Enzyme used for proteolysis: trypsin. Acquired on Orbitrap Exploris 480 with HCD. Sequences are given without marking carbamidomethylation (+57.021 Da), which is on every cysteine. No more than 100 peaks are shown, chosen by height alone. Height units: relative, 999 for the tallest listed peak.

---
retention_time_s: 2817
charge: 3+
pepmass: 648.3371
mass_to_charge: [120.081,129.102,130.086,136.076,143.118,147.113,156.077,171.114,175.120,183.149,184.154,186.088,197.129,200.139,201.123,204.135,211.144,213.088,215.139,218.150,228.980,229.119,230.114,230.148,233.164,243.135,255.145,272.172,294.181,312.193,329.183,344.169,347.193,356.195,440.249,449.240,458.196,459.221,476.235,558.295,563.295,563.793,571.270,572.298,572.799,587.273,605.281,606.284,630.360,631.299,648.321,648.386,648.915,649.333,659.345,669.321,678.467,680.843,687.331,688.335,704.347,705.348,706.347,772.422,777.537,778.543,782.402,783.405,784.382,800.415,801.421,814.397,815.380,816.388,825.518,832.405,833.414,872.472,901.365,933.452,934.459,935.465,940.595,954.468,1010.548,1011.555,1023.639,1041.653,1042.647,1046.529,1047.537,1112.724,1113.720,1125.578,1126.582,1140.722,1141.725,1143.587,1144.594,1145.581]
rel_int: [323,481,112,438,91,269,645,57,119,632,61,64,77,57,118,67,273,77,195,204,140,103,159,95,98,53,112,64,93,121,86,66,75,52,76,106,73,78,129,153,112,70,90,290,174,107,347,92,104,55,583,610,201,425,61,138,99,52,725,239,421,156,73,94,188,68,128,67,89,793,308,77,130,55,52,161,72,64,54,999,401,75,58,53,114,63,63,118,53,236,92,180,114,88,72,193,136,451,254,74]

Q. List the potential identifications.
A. {"VKGDGTEIPITQVEEEAK": "confident"}

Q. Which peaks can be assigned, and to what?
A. 129.102 = y1-H2O; 130.086 = y1-NH3; 147.113 = y1; 197.129 = int IT-H2O; 200.139 = y2-H2O; 201.123 = y2-NH3; 211.144 = b2-NH3; 215.139 = int IT; 218.150 = y2; 229.119 = int VE; 230.114 = int TQ; 243.135 = int EI; 294.181 = int PIT-H2O; 312.193 = int PIT; 329.183 = y3-H2O; 344.169 = b7²⁺; 347.193 = y3; 440.249 = int PITQ; 449.240 = b9²⁺; 476.235 = y4; 563.295 = y10-H2O²⁺; 563.793 = y10-H2O²⁺ iso1; 572.298 = y10²⁺; 572.799 = y10²⁺ iso1; 587.273 = y5-H2O; 605.281 = y5; 606.284 = y5 iso1; 669.321 = b7-H2O; 687.331 = b7; 688.335 = b7 iso1; 704.347 = y6; 705.348 = y6 iso1; 706.347 = y6 iso2; 772.422 = a8; 782.402 = b8-H2O; 783.405 = b8-H2O iso1; 800.415 = b8; 801.421 = b8 iso1; 814.397 = y7-H2O; 815.380 = y7-NH3; 816.388 = y7-NH3 iso1; 832.405 = y7; 833.414 = y7 iso1; 933.452 = y8; 934.459 = y8 iso1; 935.465 = y8 iso2; 1010.548 = b10; 1011.555 = b10 iso1; 1046.529 = y9; 1047.537 = y9 iso1; 1125.578 = y10-H2O; 1126.582 = y10-H2O iso1; 1143.587 = y10; 1144.594 = y10 iso1

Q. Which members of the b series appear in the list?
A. b7, b8, b9 and b10.

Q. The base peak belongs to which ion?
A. The peak at m/z 933.452 is assigned to y8, which represents the last 8 residues (TQVEEEAK), charge 1+.

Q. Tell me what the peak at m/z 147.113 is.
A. m/z 147.113 = y1; the last residue (K), charge 1+.